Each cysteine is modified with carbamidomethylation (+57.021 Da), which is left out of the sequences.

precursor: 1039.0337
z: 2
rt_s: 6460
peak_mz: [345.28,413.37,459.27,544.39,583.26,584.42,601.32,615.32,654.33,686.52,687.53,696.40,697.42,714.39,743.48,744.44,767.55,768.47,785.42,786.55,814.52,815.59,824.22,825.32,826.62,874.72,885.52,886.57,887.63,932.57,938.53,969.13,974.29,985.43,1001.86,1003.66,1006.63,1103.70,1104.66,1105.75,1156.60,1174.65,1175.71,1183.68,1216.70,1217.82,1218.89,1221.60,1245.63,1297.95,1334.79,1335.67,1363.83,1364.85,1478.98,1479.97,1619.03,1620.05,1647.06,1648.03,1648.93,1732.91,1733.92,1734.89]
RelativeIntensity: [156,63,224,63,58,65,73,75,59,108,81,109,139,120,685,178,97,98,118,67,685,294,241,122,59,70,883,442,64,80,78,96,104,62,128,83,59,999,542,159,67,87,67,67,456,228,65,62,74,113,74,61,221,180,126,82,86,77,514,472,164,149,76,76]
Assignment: LESTPADFLAFAAGNLNPTK - high, 99%
Modifications: none
Monoisotopic mass: 2076.0528 Da
Precursor mass error: +0.0 ppm
Intensity explained: 75%
From protein: Lipoprotein (mhp377, Q600S7)
Residues: 612-631
Peaks accounted for: 1103.70 -> y11, 885.52 -> y9, 814.52 -> y8, 743.48 -> y7, 1104.66 -> y11 M+1, 1647.06 -> y16, 1648.03 -> y16 M+1, 1216.70 -> y12, 886.57 -> y9 M+1, 815.59 -> y8 M+1, 824.22 -> y16++, 1217.82 -> y12 M+1, 459.27 -> y4, 1363.83 -> y13, 1364.85 -> y13 M+1, 744.44 -> y7 M+1, 345.28 -> y3, 1732.91 -> b17, 1478.98 -> y14, 714.39 -> b7, 696.40 -> b7-H2O, 686.52 -> y6, 1174.65 -> b11-H2O, 1479.97 -> y14 M+1, 1733.92 -> b17 M+1, 1245.63 -> b12-H2O, 1334.79 -> b13, 874.72 -> y17++, 1175.71 -> b11-H2O M+1, 413.37 -> b4-H2O, 1335.67 -> b13 M+1

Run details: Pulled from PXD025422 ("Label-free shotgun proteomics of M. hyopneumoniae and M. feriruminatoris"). Organisms in this study: Mesomycoplasma hyopneumoniae 232 and Mycoplasma feriruminatoris. Washed cell pellets lysed in urea or SDS (FASP) buffer, reduced, alkylated, digested with Lys-C then trypsin, C18 desalted; nanoLC C18 120 min gradient on LTQ-Orbitrap Velos Pro, positive DDA top-20 CID. Experimental condition: strain: 232; material: cells; medium: Hayflick medium without glucose with 0.5% sodium pyruvate; time: 48 h growth. The sample was digested using trypsin. Run on LTQ Orbitrap Velos, fragmented with CID. The fragment scans are low resolution (about ±0.5 m/z).